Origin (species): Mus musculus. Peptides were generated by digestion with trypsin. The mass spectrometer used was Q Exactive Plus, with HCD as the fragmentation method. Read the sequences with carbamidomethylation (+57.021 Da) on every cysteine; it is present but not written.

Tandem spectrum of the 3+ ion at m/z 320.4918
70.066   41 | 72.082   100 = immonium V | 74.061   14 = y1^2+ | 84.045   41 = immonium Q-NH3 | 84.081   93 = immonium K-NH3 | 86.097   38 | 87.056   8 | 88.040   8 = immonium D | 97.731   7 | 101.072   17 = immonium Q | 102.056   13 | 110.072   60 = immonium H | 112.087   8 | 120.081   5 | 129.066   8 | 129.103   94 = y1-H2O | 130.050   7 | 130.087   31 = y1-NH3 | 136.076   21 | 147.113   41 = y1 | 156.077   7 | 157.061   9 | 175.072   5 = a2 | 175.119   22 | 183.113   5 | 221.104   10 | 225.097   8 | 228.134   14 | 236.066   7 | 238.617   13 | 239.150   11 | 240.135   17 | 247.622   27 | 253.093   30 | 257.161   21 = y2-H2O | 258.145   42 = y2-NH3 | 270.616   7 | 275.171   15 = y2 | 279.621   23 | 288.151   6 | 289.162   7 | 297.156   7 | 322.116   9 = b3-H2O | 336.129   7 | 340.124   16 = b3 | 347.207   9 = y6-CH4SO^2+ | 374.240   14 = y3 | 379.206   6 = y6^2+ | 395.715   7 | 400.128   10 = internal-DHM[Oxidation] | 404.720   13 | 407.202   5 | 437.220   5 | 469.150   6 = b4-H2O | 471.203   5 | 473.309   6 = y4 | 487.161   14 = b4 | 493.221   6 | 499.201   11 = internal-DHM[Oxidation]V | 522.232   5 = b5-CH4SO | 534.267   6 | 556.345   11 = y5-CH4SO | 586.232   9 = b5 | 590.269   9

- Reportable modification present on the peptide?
  Reportable modification: yes; oxidation on M4.

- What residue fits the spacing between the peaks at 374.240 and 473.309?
  Peak-to-peak difference 99.069; matches valine (V), residue mass 99.068.

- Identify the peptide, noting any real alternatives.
  SDHM[Oxidation]VVQK, 0.99

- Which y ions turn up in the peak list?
  y1, y2, y3, y4 and y6.

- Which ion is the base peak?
  It is immonium V at m/z 72.082: the immonium ion of valine.

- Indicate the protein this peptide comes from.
  AP-3 complex subunit beta-2 (Ap3b2, Q9JME5), residues 1007 to 1014.

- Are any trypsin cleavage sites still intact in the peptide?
  None present.